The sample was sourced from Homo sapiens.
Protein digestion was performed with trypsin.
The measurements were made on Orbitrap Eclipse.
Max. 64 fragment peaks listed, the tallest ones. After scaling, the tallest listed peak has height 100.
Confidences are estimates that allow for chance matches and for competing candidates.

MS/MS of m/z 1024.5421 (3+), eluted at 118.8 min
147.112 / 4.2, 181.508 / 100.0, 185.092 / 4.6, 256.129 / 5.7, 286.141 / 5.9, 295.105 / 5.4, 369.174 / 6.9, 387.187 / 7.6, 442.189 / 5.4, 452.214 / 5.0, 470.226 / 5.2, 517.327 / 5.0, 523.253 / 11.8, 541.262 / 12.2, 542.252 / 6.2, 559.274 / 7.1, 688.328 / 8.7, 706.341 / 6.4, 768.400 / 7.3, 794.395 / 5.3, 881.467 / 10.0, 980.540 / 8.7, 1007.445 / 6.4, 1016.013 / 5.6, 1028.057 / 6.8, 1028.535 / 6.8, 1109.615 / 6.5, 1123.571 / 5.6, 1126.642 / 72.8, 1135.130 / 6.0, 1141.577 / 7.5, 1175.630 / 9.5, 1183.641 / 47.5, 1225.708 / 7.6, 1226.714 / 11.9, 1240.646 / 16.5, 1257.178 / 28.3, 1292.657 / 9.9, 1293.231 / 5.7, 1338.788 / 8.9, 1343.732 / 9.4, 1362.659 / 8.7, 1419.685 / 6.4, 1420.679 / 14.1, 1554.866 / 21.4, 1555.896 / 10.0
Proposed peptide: ADVTTAFPTLGTDQVSELVPGKEELNIVK, probability 0.90
Mass error: -1.0 ppm | Matched intensity: 46% | Cleavages seen: 11 of 28 | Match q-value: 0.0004 | Protein: Eukaryotic translation initiation factor 2D (EIF2D, P41214) | Protein's organism: Homo sapiens | Measured neutral mass: 3070.604 Da
Assigned peaks: 147.112 [y1], 286.141 [b3], 369.174 [b4-H2O], 387.187 [b4], 470.226 [b5-H2O], 541.262 [b6-H2O], 559.274 [b6], 688.328 [b7-H2O], 706.341 [b7], 1028.057 [y19^2], 1109.615 [y10-NH3], 1126.642 [y10], 1135.130 [y21^2], 1183.641 [y22^2], 1225.708 [y11], 1257.178 [y23^2], 1338.788 [y12], 1554.866 [y14]